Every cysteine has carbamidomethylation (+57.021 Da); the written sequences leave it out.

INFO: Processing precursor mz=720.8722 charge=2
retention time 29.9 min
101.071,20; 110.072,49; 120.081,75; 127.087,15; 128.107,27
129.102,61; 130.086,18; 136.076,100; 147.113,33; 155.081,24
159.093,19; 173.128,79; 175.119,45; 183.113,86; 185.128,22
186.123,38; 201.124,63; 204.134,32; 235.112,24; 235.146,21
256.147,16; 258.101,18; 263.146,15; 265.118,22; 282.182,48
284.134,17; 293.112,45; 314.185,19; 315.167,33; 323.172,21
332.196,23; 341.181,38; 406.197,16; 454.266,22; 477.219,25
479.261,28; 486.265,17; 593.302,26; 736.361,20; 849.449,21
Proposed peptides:
* VTVYELE[Methyl]NFQGK - 0.90
Modified residues: methylation on E7 | Precursor mass error: +0.1 ppm | Intensity explained: 66% | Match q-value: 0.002 | Observed mass: 1439.730 Da | Stretches of unproven order: V1-T2, V3-E5
Fragment matches: {"101.071": "Imm-Q", "120.081": "Imm-F", "129.102": "y1-H2O", "130.086": "y1-NH3", "136.076": "Imm-Y", "147.113": "y1", "173.128": "a2", "183.113": "b2-H2O", "186.123": "y2-H2O", "201.124": "b2", "204.134": "y2", "265.118": "internal-YE-CO", "282.182": "b3-H2O", "293.112": "internal-YE", "315.167": "y3-NH3", "332.196": "y3", "406.197": "internal-YEL", "479.261": "y4", "593.302": "y5", "736.361": "y6", "849.449": "y7"}

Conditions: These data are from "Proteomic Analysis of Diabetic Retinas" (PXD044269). The sample comes from Mus musculus. The sample: strain: C57BL/6J; material: retina; extract: global proteome (no glycan enrichment). Protein digestion was performed with trypsin. Instrument: LTQ Orbitrap Velos, HCD.